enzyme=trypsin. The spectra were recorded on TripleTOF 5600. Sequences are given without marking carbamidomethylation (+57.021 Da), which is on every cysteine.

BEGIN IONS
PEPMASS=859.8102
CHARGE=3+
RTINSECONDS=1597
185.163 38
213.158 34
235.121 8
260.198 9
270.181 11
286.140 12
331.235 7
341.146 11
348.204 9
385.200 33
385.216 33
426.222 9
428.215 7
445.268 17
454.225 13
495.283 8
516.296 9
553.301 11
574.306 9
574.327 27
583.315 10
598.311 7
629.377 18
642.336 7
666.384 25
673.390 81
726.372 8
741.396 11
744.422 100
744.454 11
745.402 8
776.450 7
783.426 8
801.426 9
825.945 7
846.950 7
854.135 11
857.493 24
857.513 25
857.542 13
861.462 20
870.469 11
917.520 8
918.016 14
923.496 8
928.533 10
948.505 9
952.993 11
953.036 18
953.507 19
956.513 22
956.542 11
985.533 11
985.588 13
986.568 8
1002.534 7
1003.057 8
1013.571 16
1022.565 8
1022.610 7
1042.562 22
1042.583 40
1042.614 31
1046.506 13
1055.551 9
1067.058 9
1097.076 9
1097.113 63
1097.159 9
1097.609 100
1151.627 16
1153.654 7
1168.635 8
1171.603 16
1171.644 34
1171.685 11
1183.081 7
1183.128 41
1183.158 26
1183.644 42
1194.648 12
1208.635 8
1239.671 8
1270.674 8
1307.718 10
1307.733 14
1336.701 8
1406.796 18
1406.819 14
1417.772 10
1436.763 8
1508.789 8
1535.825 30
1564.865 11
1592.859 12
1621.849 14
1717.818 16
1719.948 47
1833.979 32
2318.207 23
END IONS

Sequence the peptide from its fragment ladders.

The precursor, m/z 859.8102 with charge state 3+, has neutral mass 2576.409 Da.

Here is the y series, read from the C-terminus and starting from water plus a proton (19.018):
y2 260.198: +241.180 = a gap (could be K + L/I, in either order)
y3 331.235: +71.037 = A
y4 445.268: +114.033 = N
y5 574.327: +129.059 = E
y6 673.390: +99.063 = V
y7 744.422: +71.032 = A
y8 857.513: +113.091 = L/I
y9 928.533: +71.020 = A
y ion 1042.583: +114.050 = tentatively N, or G + G
y ion 1171.644: +129.061 = E
y ion 1417.772: +246.128 = a gap (could be F + V, in either order)
What remains between the final y ion and the whole peptide (MH+)? 1159.64 = a gap, not read here

In the b series, reading runs from the N-terminus and begins at a proton (1.007):
b2 213.158: +212.151 = a gap (could be L/I + V, in either order)
b3 270.181: +57.023 = G
b ion 553.301: +283.120 = a gap (could be P + W, in either order)
b ion 666.384: +113.083 = L/I
b ion 1013.571: +347.187 = a gap, not read here
b ion 1307.718: +294.147 = tentatively F + F
b ion 1406.796: +99.078 = V
b ion 1535.825: +129.029 = E
b ion 1592.859: +57.034 = G

From b 1013.571, y 1417.772 and the neutral mass: 147.08 = F
From b 1307.718, y 1417.772 and the neutral mass: 147.07 = F
From b 1592.859, y 928.533 and the neutral mass: 57.03 = G

Result: <212.151>G<283.120>L<347.187>FFVEGGALAVENA<241.180>, incomplete where a mass is shown. L stands for leucine or isoleucine, which have the same mass.

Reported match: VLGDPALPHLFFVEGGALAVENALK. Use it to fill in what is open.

212.151 Da is VL, whose residues add up to 212.152.
283.120 Da is DPA, whose residues add up to 283.117.
347.187 Da is PHL, whose residues add up to 347.196.
241.180 Da is LK, whose residues add up to 241.179.
Its calculated mass is 2576.400 Da, and the precursor gives 2576.409.

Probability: 99%
Ions assigned:
a2 185.163
b2 213.158
y2 260.198
b3 270.181
int. LGD 286.140
y3 331.235
int. GDPA 341.146
int. LPH 348.204
int. ENAL 428.215
y4 445.268
int. PALPH 516.296
b6 553.301
y5 574.327
int. PALPHL 629.377
int. PHLFF 642.336
b7 666.384
y6 673.390
y7 744.422
precursor-NH3^3+ 854.135
y8 857.513
y9 928.533
y18^2+ 956.513
a10 985.588
b20^2+ 1002.534
b10 1013.571
y11 1042.583
b21^2+ 1067.058
y21^2+ 1097.113
y21^2+ 13C 1097.609
y12 1171.644
y23^2+ 1183.128
y24^2+ 1239.671
b12 1307.718
b13 1406.796
y14 1417.772
b14 1535.825
y15 1564.865
b15 1592.859
b18 1833.979
b23 2318.207